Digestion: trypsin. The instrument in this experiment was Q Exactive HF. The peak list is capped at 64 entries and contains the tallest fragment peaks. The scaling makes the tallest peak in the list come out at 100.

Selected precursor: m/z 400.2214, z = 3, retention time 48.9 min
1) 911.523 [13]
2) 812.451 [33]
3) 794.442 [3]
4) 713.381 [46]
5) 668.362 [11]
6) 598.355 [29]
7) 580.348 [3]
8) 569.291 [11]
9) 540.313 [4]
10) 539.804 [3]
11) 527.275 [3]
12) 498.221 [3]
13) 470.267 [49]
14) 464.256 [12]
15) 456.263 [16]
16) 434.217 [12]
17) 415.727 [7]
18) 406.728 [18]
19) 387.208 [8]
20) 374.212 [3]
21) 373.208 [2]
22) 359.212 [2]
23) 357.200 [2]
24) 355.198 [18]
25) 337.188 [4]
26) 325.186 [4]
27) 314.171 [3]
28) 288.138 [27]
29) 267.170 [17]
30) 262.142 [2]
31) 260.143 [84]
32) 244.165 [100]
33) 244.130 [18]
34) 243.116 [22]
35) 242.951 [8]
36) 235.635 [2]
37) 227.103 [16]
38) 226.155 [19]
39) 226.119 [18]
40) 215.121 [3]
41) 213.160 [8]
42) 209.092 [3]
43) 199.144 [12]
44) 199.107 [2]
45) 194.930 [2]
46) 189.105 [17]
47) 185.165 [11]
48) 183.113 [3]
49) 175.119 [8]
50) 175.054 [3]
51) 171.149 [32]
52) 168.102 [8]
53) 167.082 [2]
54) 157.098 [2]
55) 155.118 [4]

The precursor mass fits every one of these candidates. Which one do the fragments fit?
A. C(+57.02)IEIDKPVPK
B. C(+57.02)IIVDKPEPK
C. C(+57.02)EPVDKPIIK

Chosen: B (C(+57.02)IIVDKPEPK). The counts of b and y ions that match are 1 for A, 10 for B and 0 for C.

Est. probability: 99%
Explained peaks: {"int. IV-CO": 185.165, "int. PE-CO": 199.107, "int. PE-H2O": 209.092, "int. IV": 213.160, "y2-H2O": 226.155, "int. PE": 227.103, "y4++": 235.635, "int. DK": 244.130, "y2": 244.165, "y3-H2O": 355.198, "y6++": 357.200, "a3": 359.212, "y3": 373.208, "b3": 387.208, "y7++": 406.728, "y4": 470.267, "y5-H2O": 580.348, "y5": 598.355, "y6": 713.381, "y7-H2O": 794.442, "y7": 812.451}